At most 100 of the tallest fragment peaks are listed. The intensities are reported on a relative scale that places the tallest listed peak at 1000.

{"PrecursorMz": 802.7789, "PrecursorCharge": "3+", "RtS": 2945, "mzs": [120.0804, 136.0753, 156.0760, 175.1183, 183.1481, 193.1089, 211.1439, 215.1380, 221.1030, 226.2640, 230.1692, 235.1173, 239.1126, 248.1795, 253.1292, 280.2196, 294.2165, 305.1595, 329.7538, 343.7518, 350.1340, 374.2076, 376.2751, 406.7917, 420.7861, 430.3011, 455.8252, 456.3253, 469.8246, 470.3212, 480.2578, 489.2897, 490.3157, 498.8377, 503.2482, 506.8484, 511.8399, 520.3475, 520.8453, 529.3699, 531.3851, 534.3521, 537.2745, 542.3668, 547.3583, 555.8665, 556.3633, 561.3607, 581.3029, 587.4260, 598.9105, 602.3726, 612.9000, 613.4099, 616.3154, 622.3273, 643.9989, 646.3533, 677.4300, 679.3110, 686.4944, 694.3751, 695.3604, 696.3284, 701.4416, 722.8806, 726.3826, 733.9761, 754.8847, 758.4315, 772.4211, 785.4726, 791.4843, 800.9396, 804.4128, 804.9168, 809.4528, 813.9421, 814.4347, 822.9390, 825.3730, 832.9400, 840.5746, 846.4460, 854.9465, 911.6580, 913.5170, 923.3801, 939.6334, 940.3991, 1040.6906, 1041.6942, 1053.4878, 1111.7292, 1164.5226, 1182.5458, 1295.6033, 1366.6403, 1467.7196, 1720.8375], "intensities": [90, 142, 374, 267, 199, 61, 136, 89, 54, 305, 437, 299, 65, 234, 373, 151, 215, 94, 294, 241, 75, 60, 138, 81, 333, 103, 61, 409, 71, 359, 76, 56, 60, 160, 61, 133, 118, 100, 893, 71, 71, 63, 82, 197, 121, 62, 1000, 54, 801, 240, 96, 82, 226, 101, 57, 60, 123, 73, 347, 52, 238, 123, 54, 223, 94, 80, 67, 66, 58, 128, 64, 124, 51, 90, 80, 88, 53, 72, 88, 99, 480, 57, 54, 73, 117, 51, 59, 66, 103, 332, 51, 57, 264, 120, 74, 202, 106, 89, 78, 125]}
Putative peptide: (+229.16)-K(+229.16)VPGVTAIELDEDTGTFR 0.99
Mods: a TMT 6/10/11-plex tag on the N-terminus and a TMT 6/10/11-plex tag on K1
Molecular formula: C101[13C]8H178N24[15N]2O34
Intensity explained: 53%
Bonds covered: 14 of 17
Protein's organism: Homo sapiens
Neutral mass: 2405.315 Da
Labelled peaks: 175.1183 -> y1; 480.2578 -> y4; 581.3029 -> y5; 696.3284 -> y6; 825.3730 -> y7; 940.3991 -> y8; 1053.4878 -> y9; 1295.6033 -> y11; 1366.6403 -> y12; 1720.8375 -> y16; 587.4260 -> b1; 294.2165 -> b1²⁺; 686.4944 -> b2; 343.7518 -> b2²⁺; 840.5746 -> b4; 420.7861 -> b4²⁺; 939.6334 -> b5; 470.3212 -> b5²⁺; 1040.6906 -> b6; 520.8453 -> b6²⁺; 1111.7292 -> b7; 556.3633 -> b7²⁺; 612.9000 -> b8²⁺; 677.4300 -> b9²⁺; 733.9761 -> b10²⁺; 791.4843 -> b11²⁺; 913.5170 -> b13²⁺; 305.1595 -> y2-NH3; 679.3110 -> y6-NH3; 923.3801 -> y8-NH3; 1164.5226 -> y10-H2O; 511.8399 -> b6-H2O²⁺; 547.3583 -> b7-H2O²⁺; 120.0804 -> immonium F; 230.1692 -> cleaved tag; 1041.6942 -> b6+i

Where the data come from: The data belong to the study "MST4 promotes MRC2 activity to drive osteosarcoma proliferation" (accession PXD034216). Origin (species): Homo sapiens. Sample details: strain: SaOS-2; material: osteosarcoma cells; tmt mix: MST4 overexpression and empty vector control, three replicates each. Proteins were proteolysed with trypsin. Spectra were recorded on Orbitrap Fusion using HCD fragmentation.